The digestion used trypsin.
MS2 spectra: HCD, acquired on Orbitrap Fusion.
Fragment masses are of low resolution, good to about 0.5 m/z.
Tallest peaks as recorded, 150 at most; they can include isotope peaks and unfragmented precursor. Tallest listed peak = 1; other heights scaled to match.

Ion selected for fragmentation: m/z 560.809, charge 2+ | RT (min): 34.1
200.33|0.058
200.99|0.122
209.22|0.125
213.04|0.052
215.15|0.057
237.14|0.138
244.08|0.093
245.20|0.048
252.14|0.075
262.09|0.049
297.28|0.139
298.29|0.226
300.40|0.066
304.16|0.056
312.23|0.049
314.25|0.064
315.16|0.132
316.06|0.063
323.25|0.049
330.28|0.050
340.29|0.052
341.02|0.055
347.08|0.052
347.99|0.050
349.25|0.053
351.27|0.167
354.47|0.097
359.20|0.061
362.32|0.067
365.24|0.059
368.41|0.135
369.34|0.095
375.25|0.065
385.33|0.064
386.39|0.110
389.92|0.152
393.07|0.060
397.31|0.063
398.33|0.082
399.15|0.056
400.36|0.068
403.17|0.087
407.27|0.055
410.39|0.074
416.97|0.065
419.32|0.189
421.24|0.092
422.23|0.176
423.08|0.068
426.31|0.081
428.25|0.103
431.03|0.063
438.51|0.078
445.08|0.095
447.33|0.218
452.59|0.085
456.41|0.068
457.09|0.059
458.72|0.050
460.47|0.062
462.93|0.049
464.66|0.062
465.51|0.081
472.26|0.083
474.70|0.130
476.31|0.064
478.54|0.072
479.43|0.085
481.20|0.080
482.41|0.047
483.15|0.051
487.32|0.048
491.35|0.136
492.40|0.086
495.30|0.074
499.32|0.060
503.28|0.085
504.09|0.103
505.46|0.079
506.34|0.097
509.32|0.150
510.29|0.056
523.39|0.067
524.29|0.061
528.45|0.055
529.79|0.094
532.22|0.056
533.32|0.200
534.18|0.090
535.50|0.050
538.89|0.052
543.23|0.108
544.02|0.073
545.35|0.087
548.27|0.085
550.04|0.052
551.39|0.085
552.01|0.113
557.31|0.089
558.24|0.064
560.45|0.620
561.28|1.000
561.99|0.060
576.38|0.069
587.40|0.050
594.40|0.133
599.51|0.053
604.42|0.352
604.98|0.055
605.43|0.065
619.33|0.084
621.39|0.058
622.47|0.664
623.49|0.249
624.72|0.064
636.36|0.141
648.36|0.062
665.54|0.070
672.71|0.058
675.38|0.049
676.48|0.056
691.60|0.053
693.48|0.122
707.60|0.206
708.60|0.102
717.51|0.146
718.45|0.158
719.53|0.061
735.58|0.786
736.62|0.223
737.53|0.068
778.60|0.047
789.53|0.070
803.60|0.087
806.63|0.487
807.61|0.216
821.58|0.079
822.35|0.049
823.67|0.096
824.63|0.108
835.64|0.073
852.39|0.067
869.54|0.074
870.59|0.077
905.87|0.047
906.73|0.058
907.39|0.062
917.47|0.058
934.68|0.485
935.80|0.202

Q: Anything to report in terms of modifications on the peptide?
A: Modifications to report: none.

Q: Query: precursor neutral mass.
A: The neutral mass is 1119.603 Da, from (m/z − 1.00728) × 2.

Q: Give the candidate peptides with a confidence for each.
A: VHNASLIAQPA
Confidence in the match: high, 99%

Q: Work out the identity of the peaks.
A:
  209.22 a2
  237.14 b2
  297.28 y3-H2O
  315.16 y3
  323.25 a3
  351.27 b3
  386.39 y4
  422.23 b4
  423.08 b4 iso1
  491.35 b5-H2O
  499.32 y5
  509.32 b5
  510.29 b5 iso1
  552.01 parent-H2O(2+)
  604.42 b6-H2O
  622.47 b6
  623.49 b6 iso1
  717.51 b7-H2O
  735.58 b7
  736.62 b7 iso1
  789.53 b8-NH3
  806.63 b8
  807.61 b8 iso1
  934.68 b9
  935.80 b9 iso1

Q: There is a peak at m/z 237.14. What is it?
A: m/z 237.14 is identified as b2, representing the first 2 residues (VH), charge 1+.

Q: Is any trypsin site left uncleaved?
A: No missed sites.

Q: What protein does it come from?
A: 26S proteasome non-ATPase regulatory subunit 13 homolog A (RPN9A, Q8RWF0), residues 259 to 269; it is shared, with other genes numbering 2.